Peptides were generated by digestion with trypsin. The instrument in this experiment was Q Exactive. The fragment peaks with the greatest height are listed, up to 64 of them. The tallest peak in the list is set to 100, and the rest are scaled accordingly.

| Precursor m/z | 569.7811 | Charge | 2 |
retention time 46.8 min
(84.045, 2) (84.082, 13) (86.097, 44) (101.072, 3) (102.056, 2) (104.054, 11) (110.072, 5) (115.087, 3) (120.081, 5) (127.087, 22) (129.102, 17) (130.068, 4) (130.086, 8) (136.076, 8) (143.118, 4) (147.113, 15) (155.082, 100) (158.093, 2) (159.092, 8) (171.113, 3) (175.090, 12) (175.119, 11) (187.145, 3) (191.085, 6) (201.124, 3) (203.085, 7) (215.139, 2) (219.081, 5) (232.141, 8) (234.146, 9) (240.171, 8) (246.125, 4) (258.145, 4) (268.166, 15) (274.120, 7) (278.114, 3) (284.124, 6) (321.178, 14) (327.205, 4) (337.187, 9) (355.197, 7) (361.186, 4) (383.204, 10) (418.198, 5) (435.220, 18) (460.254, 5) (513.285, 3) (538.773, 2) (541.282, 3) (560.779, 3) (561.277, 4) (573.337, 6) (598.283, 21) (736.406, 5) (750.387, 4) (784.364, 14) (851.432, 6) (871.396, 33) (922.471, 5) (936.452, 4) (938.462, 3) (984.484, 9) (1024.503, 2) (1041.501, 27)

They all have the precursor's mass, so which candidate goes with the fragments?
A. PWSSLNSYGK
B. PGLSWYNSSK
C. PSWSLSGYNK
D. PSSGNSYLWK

Pick B, PGLSWYNSSK.

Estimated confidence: confident
Identified fragments: y1 at 147.113; y2 at 234.146; y3 at 321.178; y4 at 435.220; y5 at 598.283; y6 at 784.364; y7 at 871.396; y8 at 984.484; y9 at 1041.501; b2 at 155.082; b3 at 268.166; b4 at 355.197; b5 at 541.282; y1-H2O at 129.102; y1-NH3 at 130.086; y4-NH3 at 418.198; b4-H2O at 337.187; a2 at 127.087; a3 at 240.171; a4 at 327.205; a5 at 513.285; precursor-H2O++ at 560.779; internal GL-CO at 143.118; internal GL at 171.113; internal LS at 201.124; internal SW-CO at 246.125; internal GLS at 258.145; internal SW at 274.120; internal YN at 278.114; immonium K-NH3 at 84.082; immonium L/I at 86.097; immonium Y at 136.076; immonium W at 159.092; precursor-H2O++ 13C at 561.277